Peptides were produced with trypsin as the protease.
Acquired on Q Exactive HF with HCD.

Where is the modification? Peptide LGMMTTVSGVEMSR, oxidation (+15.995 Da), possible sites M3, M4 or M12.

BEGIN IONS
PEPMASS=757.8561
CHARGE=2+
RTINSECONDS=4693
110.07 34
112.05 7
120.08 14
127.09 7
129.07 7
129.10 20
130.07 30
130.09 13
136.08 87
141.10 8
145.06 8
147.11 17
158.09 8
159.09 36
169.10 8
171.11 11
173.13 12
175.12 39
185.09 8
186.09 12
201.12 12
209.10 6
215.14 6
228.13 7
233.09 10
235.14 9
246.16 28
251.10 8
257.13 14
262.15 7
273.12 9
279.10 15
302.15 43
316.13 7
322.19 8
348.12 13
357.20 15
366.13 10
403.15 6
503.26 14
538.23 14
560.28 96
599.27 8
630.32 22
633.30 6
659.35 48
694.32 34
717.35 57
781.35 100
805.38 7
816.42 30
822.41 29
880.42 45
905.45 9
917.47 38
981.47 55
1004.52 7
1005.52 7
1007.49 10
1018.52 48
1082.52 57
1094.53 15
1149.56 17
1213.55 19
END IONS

It is M12, and not M4, that fits y7+ at 781.35, y9+ at 981.47 and y10+ at 1082.52. Take y7+ at 781.35, y9+ at 981.47 and y10+ at 1082.52: this evidence fits M12 and not M3. The modification is assigned to M12: LGMMTTVSGVEM(ox)SR.

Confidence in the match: very high
Annotation: y7+ 781.35 | y7-CH4SO+ 717.35 | y10+ 1082.52 | y9+ 981.47 | y10-CH4SO+ 1018.52 | y8+ 880.42 | b3+ 302.15 | y1+ 175.12 | y9-CH4SO+ 917.47 | y6+ 694.32 | y8-CH4SO+ 816.42 | y6-CH4SO+ 630.32 | y11+ 1213.55 | y11-CH4SO+ 1149.56 | y4+ 538.23 | b2+ 171.11 | y1-NH3+ 158.09 | y2+ 262.15